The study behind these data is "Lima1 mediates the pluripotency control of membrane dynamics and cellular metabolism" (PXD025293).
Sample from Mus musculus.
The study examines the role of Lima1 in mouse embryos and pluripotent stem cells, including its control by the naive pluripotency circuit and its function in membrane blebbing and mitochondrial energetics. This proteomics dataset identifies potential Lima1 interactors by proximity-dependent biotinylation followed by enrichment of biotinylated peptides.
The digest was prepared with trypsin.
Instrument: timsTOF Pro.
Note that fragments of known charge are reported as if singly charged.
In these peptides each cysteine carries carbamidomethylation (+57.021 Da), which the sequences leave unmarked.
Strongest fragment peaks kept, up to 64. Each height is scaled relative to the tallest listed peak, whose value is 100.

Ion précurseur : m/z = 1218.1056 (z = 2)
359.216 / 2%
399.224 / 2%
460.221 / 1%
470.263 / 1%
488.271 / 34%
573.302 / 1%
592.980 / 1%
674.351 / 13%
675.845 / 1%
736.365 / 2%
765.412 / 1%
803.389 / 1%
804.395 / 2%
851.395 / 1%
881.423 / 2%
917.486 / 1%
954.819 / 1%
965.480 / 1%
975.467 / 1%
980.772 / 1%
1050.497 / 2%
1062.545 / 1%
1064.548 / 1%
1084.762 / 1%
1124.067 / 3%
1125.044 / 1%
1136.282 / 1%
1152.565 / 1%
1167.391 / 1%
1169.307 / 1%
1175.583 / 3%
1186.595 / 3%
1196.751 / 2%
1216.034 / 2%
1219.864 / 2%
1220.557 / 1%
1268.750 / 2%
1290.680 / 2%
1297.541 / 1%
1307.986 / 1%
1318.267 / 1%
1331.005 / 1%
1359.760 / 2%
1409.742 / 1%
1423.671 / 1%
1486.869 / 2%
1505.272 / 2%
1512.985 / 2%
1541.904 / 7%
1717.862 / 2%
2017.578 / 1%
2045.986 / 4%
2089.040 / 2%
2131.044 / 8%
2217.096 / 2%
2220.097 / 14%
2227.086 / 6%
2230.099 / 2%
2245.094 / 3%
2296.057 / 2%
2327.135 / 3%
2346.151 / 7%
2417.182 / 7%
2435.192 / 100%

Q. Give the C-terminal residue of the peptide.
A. It is alanine (A).

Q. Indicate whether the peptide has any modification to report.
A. Reportable modification: yes; oxidation on M10.

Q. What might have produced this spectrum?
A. NTPFLYDLVM[+15.9949]THALEWPSLTA, 0.98

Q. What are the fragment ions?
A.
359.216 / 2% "?"
399.224 / 2% "int(PSLT)"
460.221 / 1% "b4"
470.263 / 1% "y5-H2O"
488.271 / 34% "y5"
573.302 / 1% "b5"
592.980 / 1% "?"
674.351 / 13% "y6"
675.845 / 1% "?"
736.365 / 2% "b6"
765.412 / 1% "?"
803.389 / 1% "y7"
804.395 / 2% "?"
851.395 / 1% "b7"
881.423 / 2% "b15++"
917.486 / 1% "?"
954.819 / 1% "?"
965.480 / 1% "b16-H2O++"
975.467 / 1% "?"
980.772 / 1% "?"
1050.497 / 2% "?"
1062.545 / 1% "?"
1064.548 / 1% "?"
1084.762 / 1% "?"
1124.067 / 3% "?"
1125.044 / 1% "?"
1136.282 / 1% "?"
1152.565 / 1% "?"
1167.391 / 1% "?"
1169.307 / 1% "?"
1175.583 / 3% "?"
1186.595 / 3% "?"
1196.751 / 2% "?"
1216.034 / 2% "?"
1219.864 / 2% "?"
1220.557 / 1% "?"
1268.750 / 2% "?"
1290.680 / 2% "?"
1297.541 / 1% "?"
1307.986 / 1% "?"
1318.267 / 1% "?"
1331.005 / 1% "?"
1359.760 / 2% "?"
1409.742 / 1% "?"
1423.671 / 1% "?"
1486.869 / 2% "?"
1505.272 / 2% "?"
1512.985 / 2% "?"
1541.904 / 7% "?"
1717.862 / 2% "?"
2017.578 / 1% "?"
2045.986 / 4% "?"
2089.040 / 2% "?"
2131.044 / 8% "?"
2217.096 / 2% "a19"
2220.097 / 14% "y19"
2227.086 / 6% "b19-H2O"
2230.099 / 2% "?"
2245.094 / 3% "b19"
2296.057 / 2% "?"
2327.135 / 3% "?"
2346.151 / 7% "b20"
2417.182 / 7% "?"
2435.192 / 100% "precursor"